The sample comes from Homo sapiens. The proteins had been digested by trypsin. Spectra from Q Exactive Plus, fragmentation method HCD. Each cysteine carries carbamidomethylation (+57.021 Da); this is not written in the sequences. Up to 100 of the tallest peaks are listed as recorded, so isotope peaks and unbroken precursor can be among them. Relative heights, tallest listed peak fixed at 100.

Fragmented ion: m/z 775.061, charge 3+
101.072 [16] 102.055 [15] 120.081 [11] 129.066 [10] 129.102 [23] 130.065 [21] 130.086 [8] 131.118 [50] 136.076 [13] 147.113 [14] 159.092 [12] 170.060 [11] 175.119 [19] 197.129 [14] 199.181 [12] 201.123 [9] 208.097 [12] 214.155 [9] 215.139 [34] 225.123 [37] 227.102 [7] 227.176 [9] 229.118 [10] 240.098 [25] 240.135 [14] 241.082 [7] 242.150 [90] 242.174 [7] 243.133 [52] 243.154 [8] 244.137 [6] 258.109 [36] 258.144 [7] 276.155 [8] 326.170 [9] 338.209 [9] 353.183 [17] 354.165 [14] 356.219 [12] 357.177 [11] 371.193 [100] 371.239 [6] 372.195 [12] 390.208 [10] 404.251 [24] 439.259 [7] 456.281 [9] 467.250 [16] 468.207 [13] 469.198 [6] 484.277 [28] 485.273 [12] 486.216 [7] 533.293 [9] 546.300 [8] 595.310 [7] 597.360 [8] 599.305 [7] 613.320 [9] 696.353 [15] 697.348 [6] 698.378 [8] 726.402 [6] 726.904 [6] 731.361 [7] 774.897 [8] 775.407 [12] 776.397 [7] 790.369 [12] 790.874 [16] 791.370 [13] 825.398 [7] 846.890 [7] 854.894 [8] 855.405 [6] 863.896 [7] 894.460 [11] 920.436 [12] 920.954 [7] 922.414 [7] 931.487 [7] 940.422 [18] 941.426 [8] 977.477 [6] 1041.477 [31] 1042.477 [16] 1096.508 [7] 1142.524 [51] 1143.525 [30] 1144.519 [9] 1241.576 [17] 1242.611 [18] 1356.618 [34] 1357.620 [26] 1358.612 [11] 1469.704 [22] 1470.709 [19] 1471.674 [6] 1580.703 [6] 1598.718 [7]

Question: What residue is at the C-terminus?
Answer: Lysine, K.

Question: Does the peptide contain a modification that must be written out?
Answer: Yes, it has formylation on S13.

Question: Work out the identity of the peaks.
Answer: 147.113 is y1; 276.155 is y2; 404.251 is y3; 533.293 is y4; 696.353 is y5; 825.398 is y6; 940.422 is y7; 1041.477 is y8; 1142.524 is y9; 1241.576 is y10; 1356.618 is y11; 1469.704 is y12; 863.896 is y14++; 920.436 is y15++; 242.150 is b2; 371.193 is b3; 484.277 is b4; 597.360 is b5; 726.402 is b6; 129.102 is y1-H2O; 130.086 is y1-NH3; 258.144 is y2-H2O; 922.414 is y7-H2O; 790.369 is y13-H2O++; 790.874 is y13-NH3++; 854.894 is y14-H2O++; 225.123 is b2-NH3; 353.183 is b3-H2O; 354.165 is b3-NH3; 467.250 is b4-NH3; 214.155 is a2; 456.281 is a4; 199.181 is internal-II-CO; 201.123 is internal-VT; 215.139 is internal-EI-CO; 227.176 is internal-II; 229.118 is internal-LD; 240.098 is internal-QE-H2O; 243.133 is internal-EI; 258.109 is internal-QE; 338.209 is internal-EII-H2O; 356.219 is internal-EII; 357.177 is internal-QLD; 486.216 is internal-EQLD; 101.072 is imm Q; 102.055 is imm E; 136.076 is imm Y; 243.154 is b2 isotope; 244.137 is internal-EI isotope; 372.195 is b3 isotope; 791.370 is y13-NH3++ isotope; 941.426 is y7 isotope; 1042.477 is y8 isotope; 1143.525 is y9 isotope; 1144.519 is y9 2nd isotope; 1357.620 is y11 isotope; 1358.612 is y11 2nd isotope; 1470.709 is y12 isotope

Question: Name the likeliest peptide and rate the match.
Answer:
- IQEIIEQLDVTTS[+27.9949]EYEKEK: high

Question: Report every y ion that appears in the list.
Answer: y1, y2, y3, y4, y5, y6, y7, y8, y9, y10, y11, y12, y14 and y15.

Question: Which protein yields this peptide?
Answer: 60 kDa heat shock protein, mitochondrial (HSPD1, P10809), residues 371 to 389.

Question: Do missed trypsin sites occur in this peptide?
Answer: Missed cleavage count: 1; located after K17.